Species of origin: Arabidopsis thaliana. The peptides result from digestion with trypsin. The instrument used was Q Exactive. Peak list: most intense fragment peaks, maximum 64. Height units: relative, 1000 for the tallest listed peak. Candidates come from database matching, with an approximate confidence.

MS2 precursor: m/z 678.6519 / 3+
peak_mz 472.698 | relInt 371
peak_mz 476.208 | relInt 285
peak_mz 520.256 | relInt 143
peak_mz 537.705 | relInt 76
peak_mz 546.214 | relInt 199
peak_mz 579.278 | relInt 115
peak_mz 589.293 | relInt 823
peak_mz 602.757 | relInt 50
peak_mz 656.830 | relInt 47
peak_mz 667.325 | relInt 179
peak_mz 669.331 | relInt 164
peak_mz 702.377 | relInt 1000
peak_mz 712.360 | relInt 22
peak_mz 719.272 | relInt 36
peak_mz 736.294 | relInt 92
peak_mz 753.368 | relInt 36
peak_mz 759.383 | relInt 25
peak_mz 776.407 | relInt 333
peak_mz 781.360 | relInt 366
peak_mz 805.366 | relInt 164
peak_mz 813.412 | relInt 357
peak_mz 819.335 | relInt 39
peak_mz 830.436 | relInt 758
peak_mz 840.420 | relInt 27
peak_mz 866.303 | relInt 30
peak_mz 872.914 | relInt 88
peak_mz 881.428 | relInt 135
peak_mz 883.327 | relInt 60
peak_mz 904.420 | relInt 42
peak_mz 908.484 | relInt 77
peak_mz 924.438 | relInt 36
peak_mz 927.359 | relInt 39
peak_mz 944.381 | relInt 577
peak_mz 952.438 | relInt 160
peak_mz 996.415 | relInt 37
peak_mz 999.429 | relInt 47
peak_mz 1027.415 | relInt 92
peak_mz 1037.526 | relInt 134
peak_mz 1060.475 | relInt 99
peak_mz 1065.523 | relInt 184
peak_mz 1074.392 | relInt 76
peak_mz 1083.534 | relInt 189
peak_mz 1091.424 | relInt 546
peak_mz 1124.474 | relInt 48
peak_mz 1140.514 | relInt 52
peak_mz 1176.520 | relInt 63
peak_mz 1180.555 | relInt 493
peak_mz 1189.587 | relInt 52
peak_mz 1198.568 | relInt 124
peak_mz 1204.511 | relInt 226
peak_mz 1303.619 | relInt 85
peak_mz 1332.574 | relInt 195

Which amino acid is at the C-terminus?
R, arginine.

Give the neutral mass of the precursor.
M = (m/z − 1.00728) × 3 = 2032.934 Da.

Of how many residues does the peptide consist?
17 residues long.

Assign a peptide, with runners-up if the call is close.
AHPDVFNM[+31.9898]M[+15.9949]LQILEDGR
Match confidence: 0.90

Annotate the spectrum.
472.698 b8++
476.208 y4
520.256 b5
537.705 b9-NH3++
546.214 b9++
589.293 y5
602.757 b10++
667.325 b6
702.377 y6
736.294 int. PDVFNM[+31.9898]
753.368 a7
781.360 b7
813.412 y7-NH3
830.436 y7
904.420 y15-H2O++
927.359 b8-NH3
944.381 b8
1074.392 b9-NH3
1091.424 b9
1140.514 b10-CH4SO
1176.520 a10
1189.587 y10-CH4SO
1204.511 b10
1303.619 y11-CH4SO
1332.574 b11

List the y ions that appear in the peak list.
y4, y5, y6 and y7.